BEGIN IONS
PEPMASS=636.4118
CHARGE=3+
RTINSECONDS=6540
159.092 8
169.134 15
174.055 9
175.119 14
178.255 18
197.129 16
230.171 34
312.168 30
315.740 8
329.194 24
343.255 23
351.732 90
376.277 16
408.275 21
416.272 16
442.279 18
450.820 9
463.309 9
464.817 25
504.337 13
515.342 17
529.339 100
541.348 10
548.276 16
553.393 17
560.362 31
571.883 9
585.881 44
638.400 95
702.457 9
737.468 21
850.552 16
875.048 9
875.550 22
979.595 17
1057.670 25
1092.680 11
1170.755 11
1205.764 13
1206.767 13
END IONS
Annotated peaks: 175.119 -> y1; 329.194 -> y3; 442.279 -> y4; 541.348 -> y5; 638.400 -> y6; 737.468 -> y7; 850.552 -> y8; 979.595 -> y9; 1092.680 -> y10; 1205.764 -> y11; 702.457 -> b2; 351.732 -> b2²⁺; 408.275 -> b3²⁺; 464.817 -> b4²⁺; 1057.670 -> b5; 529.339 -> b5²⁺; 1170.755 -> b6; 585.881 -> b6²⁺; 312.168 -> y3-NH3; 169.134 -> internal VP-CO; 197.129 -> internal VP; 230.171 -> intact tag; 1206.767 -> y11 isotope
Proposed sequence: (tmt)-K(tmt)DILEIVPVLPGR
Conf.: 99%
Formula: C83[13C]8H157N19[15N]2O22 | Bonds covered: 10 of 12 | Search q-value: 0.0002 | Taxon: Desulfitobacterium hafniense | Precursor neutral mass: 1906.214 Da | Order taken from the database: K1-D2, P11-G12

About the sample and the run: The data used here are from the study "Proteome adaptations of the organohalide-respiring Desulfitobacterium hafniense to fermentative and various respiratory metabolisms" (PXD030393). organism=Desulfitobacterium hafniense DCB-2. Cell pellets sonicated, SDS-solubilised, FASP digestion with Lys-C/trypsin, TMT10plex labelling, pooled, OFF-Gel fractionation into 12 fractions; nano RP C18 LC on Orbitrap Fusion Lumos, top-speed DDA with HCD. Enzymatic digestion was performed using trypsin. The mass spectrometer used was Orbitrap Fusion Lumos, with HCD as the fragmentation method.